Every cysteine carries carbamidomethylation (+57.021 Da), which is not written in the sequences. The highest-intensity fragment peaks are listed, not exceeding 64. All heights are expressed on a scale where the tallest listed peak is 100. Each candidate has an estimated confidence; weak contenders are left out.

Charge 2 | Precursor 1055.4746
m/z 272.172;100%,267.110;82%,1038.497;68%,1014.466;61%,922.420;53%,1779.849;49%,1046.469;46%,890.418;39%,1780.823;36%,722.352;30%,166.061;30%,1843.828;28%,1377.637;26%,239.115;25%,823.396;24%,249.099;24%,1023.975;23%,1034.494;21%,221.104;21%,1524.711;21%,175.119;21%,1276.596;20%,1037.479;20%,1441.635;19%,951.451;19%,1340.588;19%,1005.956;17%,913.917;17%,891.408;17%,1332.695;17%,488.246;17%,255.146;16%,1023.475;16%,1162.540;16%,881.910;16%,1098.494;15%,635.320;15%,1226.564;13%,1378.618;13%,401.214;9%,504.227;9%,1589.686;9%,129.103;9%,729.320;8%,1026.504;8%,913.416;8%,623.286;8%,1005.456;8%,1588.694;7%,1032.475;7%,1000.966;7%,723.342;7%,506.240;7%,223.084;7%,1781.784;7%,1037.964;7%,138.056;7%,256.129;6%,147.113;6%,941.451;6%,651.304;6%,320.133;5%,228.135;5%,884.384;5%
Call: (+27.99)-HTPGTFTNQM(+15.99)QTSFSEPR 80%; HT(+27.99)PGTFTNQM(+15.99)QTSFSEPR 5%
Same sequence; the site is what is uncertain.
Peak labels (top candidate): b1 166.061, y1 175.119, a2 239.115, b2-H2O 249.099, y2-NH3 255.146, internal TPG 256.129, b2 267.110, y2 272.172, y3 401.214, y4 488.246, b5-H2O 504.227, y5 635.320, y6 722.352, b13-H2O^2+ 729.320, y7 823.396, b8 884.384, y16-CH4SO^2+ 890.418, y16-H2O^2+ 913.416, y16-NH3^2+ 913.917, y16^2+ 922.420, y8 951.451, prec-CH4SO^2+ 1023.475, prec-CH4SO^2+ isotope 1023.975, y9-CH4SO 1034.494, prec-H2O^2+ 1046.469, y9 1098.494, y10 1226.564, y11-CH4SO 1276.596, y11 1340.588, y12-CH4SO 1377.637, y12 1441.635, y13-CH4SO 1524.711, y13 1588.694, y13 isotope 1589.686, y16 1843.828

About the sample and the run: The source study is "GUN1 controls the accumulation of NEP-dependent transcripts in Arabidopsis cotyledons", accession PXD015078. Species of origin: Arabidopsis thaliana. Recorded for this sample: strain: Col-0; genotype: wild type; material: seedlings (cotyledons); treatment: lincomycin; time: 6 days after sowing; extract: soluble protein fraction. Enzymatic digestion was performed using trypsin. The measurements were made on Q Exactive.